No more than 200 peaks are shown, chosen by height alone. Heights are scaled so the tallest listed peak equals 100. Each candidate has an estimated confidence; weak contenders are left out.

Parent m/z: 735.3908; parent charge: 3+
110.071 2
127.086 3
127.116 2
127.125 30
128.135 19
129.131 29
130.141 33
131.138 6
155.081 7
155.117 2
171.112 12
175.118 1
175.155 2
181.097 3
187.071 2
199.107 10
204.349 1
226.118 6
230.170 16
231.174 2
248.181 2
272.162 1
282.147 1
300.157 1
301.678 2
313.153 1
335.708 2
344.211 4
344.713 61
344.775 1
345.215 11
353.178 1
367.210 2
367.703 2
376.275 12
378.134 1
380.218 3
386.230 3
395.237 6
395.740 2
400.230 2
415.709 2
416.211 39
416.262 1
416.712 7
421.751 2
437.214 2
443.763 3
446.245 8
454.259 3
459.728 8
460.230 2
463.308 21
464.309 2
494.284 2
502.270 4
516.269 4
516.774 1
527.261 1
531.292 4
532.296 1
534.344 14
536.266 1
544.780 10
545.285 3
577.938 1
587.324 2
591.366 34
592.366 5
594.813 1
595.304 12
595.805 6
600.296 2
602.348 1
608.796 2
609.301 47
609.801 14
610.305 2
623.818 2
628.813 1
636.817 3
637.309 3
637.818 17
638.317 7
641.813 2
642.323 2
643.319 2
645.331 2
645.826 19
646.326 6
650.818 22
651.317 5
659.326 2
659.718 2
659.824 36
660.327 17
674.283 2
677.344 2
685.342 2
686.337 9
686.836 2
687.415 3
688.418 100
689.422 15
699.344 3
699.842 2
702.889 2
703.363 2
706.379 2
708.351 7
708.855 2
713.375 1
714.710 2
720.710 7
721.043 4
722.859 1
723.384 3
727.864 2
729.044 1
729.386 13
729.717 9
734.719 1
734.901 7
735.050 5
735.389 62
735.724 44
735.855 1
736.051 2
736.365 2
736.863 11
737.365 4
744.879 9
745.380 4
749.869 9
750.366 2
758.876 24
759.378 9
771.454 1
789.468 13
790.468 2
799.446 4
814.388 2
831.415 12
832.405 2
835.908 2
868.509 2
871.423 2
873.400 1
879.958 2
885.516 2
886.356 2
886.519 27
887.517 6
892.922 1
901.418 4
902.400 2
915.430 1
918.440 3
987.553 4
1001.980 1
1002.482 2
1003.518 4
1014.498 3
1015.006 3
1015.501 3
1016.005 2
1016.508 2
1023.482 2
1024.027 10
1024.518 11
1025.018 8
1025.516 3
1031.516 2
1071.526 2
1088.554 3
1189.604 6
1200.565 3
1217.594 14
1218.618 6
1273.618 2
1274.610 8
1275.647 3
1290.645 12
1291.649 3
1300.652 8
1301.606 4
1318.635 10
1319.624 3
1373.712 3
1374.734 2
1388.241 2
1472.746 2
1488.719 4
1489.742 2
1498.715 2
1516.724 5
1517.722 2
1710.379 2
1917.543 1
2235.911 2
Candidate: (tmt)-TDRGGDSIGETPTPGASK(tmt)
P(correct): 99%
Modifications: a TMT 6/10/11-plex tag on the N-terminus and a TMT 6/10/11-plex tag on K18
Molecular formula: C86[13C]8H156N24[15N]2O34
Theoretical neutral mass: 2203.1486 Da
Bonds covered: 14 of 17
Protein's organism: Gallus gallus
Stretches of unproven order: T1-D2, G4-D6
Identified fragments: 127.086 -> PG-CO internal, 127.125 -> tag reporter, 128.135 -> tag reporter, 129.131 -> tag reporter, 130.141 -> tag reporter, 131.138 -> tag reporter, 155.081 -> PG internal, 171.112 -> IG internal, 181.097 -> TP-H2O internal, 187.071 -> GE internal, 199.107 -> TP internal, 226.118 -> PGA internal, 230.170 -> tag ion, 231.174 -> tag ion isotope, 282.147 -> IGE-H2O internal, 300.157 -> IGE internal, 301.678 -> b3 2+, 313.153 -> PGAS internal, 335.708 -> y5-H2O 2+, 344.713 -> y5 2+, 345.215 -> y5 2+ isotope, 353.178 -> PTPG internal, 376.275 -> y1, 386.230 -> y6-H2O 2+, 395.237 -> y6 2+, 395.740 -> y6 2+ isotope, 416.211 -> b6 2+, 416.712 -> b6 2+ isotope, 443.763 -> y7 2+, 446.245 -> b2, 459.728 -> b7 2+, 460.230 -> b7 2+ isotope, 463.308 -> y2, 464.309 -> y2 isotope, 494.284 -> y8 2+, 516.269 -> b8 2+, 516.774 -> b8 2+ isotope, 534.344 -> y3, 536.266 -> b9-NH3 2+, 544.780 -> b9 2+, 545.285 -> b9 2+ isotope, 587.324 -> y10 2+, 591.366 -> y4, 592.366 -> y4 isotope, 600.296 -> b10-H2O 2+, 602.348 -> b3, 609.301 -> b10 2+, 609.801 -> b10 2+ isotope, 610.305 -> b10 2+ 2nd isotope, 650.818 -> b11-H2O 2+, 651.317 -> b11-H2O 2+ isotope, 659.824 -> b11 2+, 660.327 -> b11 2+ isotope, 688.418 -> y5, 689.422 -> y5 isotope, 699.344 -> b12-H2O 2+, 699.842 -> b12-H2O 2+ isotope, 708.351 -> b12 2+, 708.855 -> b12 2+ isotope, 729.386 -> precursor-H2O 3+, 729.717 -> precursor-H2O 3+ isotope, 735.389 -> precursor 3+, 735.724 -> precursor 3+ isotope, 749.869 -> b13-H2O 2+, 750.366 -> b13-H2O 2+ isotope, 758.876 -> b13 2+, 759.378 -> b13 2+ isotope, 771.454 -> y6-H2O, 789.468 -> y6, 790.468 -> y6 isotope, 814.388 -> b6-NH3, 831.415 -> b6, 835.908 -> b15 2+, 868.509 -> y7-H2O, 871.423 -> b16 2+, 879.958 -> y16 2+, 886.519 -> y7, 887.517 -> y7 isotope, 901.418 -> b7-NH3, 918.440 -> b7, 1014.498 -> b8-NH3, 1015.501 -> b8-NH3 isotope, 1016.508 -> b8-NH3 2nd isotope, 1071.526 -> b9-NH3, 1088.554 -> b9, 1189.604 -> a10, 1200.565 -> b10-NH3, 1217.594 -> b10, 1290.645 -> a11, 1291.649 -> a11 isotope, 1301.606 -> b11-NH3, 1318.635 -> b11

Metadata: The sample was obtained from Gallus gallus. Sample conditions: strain: specific-pathogen-free chicken; material: bursa of Fabricius; fraction: 5. Enzyme used for proteolysis: trypsin. MS/MS on Q Exactive Plus, fragmentation by HCD.